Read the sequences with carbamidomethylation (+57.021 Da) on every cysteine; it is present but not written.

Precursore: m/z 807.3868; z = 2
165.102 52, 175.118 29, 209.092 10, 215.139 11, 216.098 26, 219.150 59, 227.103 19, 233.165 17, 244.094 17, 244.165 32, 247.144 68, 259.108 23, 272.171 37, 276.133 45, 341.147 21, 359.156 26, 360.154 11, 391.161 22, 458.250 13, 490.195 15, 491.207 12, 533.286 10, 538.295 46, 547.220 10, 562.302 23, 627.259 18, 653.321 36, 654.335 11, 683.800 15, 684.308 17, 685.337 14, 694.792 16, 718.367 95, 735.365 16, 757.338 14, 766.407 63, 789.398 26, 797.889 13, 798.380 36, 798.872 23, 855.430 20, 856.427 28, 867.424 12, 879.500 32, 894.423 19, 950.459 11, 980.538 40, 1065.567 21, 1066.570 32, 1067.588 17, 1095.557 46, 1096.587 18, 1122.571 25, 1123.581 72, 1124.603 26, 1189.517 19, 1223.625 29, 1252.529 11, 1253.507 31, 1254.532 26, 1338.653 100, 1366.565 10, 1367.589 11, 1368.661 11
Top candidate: FQDQDTILDYSLR (very strong, 99%)
Modifications: none
Chemical formula: C71H108N18O25
Theoretical neutral mass: 1612.7733 Da
Share of listed intensity explained: 33%
Bonds covered: 9 of 12
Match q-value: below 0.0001
Observed mass: 1612.759 Da
Order not fixed by the main ion series: F1-Q2, Y10-L12
Assignments:
175.12  y1
259.11  b2-NH3
276.13  b2
391.16  b3
538.30  y4
653.32  y5
766.41  y6
798.38  p-H2O++
798.87  p-NH3++
879.50  y7
980.54  y8
1095.56  y9
1223.63  y10
1338.65  y11

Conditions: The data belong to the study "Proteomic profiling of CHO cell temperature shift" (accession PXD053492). The origin of the sample is Cricetulus griseus. Sample details: strain: CHO-K1 (monoclonal antibody producing); material: cells; medium: SFM-II; treatment: temperature shift to 31 °C. Proteins were cut into peptides with trypsin. The instrument in this experiment was Orbitrap Eclipse; ions were fragmented by HCD.